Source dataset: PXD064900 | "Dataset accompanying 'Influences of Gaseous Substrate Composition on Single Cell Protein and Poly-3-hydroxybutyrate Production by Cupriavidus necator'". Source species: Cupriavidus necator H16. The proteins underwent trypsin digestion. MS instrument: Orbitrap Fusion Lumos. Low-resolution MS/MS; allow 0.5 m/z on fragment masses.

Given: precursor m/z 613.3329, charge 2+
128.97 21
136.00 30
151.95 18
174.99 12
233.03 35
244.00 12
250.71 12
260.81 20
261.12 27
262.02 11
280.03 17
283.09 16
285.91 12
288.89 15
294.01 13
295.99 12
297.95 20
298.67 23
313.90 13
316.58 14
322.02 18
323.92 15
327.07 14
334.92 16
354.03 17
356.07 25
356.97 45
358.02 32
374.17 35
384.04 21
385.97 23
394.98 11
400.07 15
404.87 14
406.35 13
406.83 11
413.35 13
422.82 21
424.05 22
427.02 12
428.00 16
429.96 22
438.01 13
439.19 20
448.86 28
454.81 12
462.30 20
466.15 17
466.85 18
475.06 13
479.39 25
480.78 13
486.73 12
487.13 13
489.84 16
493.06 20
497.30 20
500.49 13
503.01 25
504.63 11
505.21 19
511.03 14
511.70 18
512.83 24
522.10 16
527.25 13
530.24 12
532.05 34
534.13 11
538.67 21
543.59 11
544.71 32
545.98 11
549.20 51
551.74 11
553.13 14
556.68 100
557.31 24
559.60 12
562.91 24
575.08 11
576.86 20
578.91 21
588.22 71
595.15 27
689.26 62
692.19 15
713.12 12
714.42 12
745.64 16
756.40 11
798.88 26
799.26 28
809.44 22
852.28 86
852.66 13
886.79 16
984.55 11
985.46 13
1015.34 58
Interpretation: IPYYTTIAGAR
Confidence: very high, 99%
Mods: none
Chemical formula: C57H88N14O16
Calculated monoisotopic mass: 1224.6503 Da
Error: +0.8 ppm
Explained intensity: 23%
Backbone bonds with an ion: 6 of 10
Taxon: Cupriavidus necator
Precursor neutral mass: 1224.651 Da
Residues the ladder does not order: I7-A10
Fragment ions: 174.99 (y1), 487.13 (y5), 588.22 (y6), 689.26 (y7), 1015.34 (y9), 556.68 (y10^2+), 356.07 (b3-18 or y4-18), 374.17 (y4 or b3), 852.28 (y8 or b7), 136.00 (imm(Y))